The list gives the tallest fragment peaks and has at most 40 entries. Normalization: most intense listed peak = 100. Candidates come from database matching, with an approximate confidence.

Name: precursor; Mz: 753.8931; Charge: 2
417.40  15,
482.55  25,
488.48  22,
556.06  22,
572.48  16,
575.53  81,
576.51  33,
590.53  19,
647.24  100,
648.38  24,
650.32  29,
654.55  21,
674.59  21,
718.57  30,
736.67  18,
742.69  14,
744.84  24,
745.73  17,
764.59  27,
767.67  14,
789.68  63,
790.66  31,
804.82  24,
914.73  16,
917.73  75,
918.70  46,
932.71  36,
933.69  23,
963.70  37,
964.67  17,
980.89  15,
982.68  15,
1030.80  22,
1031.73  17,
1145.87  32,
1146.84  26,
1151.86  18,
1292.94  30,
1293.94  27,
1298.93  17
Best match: TLFDLQDVSAEIR
Chance of being right: 0.99
Calculated mass: 1505.7726 Da | Intensity explained: 67% | Bonds covered: 9 of 12 | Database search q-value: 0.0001 | Order not shown by the fragments: T1-L2, E11-R13
Fragment ions:
417.40	y3
488.48	y4
572.48	b5-H2O
575.53	y5
576.51	y5 13C
590.53	b5
647.24	y11++
674.59	y6
718.57	b6
789.68	y7
790.66	y7 13C
914.73	b8-H2O
917.73	y8
918.70	y8 13C
932.71	b8
933.69	b8 13C
1030.80	y9
1031.73	y9 13C
1145.87	y10
1146.84	y10 13C
1292.94	y11
1293.94	y11 13C

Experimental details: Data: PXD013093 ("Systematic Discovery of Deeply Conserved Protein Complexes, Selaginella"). Sampled organism(s): Selaginella moellendorffii. Sample details: run type: fraction series; material: green tissue; extract: native protein extract, size exclusion chromatography; fraction: SEC fraction 20. Proteins were subjected to digestion with trypsin. Instrument = Orbitrap Fusion Lumos. The fragment scans are low resolution (about ±0.5 m/z).